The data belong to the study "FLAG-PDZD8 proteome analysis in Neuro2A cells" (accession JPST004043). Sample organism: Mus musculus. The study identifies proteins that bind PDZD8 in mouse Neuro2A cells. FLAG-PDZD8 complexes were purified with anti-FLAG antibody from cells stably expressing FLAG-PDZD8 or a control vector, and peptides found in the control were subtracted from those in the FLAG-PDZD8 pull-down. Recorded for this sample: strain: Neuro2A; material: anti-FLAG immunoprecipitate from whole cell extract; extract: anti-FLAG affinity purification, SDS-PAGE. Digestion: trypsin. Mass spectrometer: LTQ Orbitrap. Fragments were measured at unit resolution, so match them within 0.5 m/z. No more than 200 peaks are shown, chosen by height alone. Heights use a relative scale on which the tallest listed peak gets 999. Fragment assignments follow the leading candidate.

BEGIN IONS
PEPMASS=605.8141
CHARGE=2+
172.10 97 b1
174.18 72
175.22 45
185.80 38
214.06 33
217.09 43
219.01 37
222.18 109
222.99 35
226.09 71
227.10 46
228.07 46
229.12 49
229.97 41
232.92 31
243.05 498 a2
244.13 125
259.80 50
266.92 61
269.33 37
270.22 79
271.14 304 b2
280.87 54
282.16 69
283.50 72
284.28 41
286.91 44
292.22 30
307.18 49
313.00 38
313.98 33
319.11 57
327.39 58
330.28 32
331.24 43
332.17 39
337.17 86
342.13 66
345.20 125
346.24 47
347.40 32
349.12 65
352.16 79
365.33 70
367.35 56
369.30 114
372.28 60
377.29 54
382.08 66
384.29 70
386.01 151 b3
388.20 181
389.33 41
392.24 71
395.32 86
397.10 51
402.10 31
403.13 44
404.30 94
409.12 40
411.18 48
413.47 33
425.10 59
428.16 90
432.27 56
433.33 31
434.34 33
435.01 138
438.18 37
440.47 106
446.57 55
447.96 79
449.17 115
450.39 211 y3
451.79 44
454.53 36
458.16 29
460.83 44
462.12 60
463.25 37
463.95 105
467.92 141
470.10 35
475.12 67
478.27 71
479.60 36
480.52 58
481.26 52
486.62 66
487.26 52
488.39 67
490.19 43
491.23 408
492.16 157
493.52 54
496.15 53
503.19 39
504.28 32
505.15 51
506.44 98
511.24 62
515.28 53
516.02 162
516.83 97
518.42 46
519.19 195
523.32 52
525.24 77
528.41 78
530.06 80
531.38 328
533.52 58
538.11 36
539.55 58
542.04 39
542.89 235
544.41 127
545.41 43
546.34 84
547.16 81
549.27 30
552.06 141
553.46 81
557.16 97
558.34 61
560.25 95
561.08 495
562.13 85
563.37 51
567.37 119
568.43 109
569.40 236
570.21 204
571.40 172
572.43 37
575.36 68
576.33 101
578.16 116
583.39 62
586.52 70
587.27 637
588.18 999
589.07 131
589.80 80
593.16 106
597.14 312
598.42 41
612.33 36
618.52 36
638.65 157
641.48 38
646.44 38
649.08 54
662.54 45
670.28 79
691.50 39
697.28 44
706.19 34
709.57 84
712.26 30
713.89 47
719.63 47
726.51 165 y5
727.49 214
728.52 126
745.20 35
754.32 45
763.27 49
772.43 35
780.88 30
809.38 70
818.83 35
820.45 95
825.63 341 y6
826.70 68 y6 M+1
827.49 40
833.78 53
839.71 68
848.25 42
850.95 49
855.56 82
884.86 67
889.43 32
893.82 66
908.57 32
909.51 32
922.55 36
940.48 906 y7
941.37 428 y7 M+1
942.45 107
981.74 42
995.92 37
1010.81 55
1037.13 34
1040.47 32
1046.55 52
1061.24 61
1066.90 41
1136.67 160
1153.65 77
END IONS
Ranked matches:
* [+57.0215]-NVDVEFFKR, probability 0.55
* other, probability 0.45